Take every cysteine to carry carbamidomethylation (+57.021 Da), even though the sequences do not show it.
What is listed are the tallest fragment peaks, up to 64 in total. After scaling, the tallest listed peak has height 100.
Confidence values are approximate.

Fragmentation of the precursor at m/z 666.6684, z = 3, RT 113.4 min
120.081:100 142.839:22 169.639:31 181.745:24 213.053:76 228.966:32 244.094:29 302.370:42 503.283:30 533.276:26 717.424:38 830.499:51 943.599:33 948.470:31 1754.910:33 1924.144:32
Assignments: y4 503.283, y6 717.424, y7 830.499, y8 943.599, imm F 120.081
Possible sequences:
1. EEGDFAQFMILTINELK (confidence 90%)
Molecular formula: C90H140N20O29S
Monoisotopic mass: 1996.9816 Da
Share of listed intensity explained: 40%
Cleavages seen: 4 of 16
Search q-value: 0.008
Source protein: Sphingosine-1-phosphate lyase (DPL1, Q05567)
Observed mass: 1996.983 Da
Stretches of unproven order: E1-M9, T12-I13, N14-K17

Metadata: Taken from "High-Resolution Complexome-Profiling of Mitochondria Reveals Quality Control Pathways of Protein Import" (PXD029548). The biological material was derived from Saccharomyces cerevisiae. Conditions of this sample: material: isolated mitochondria; extract: digitonin-solubilised protein complexes, blue native gel slice; fraction: gel slice 113. enzyme=trypsin. The instrument was Orbitrap Exploris 480.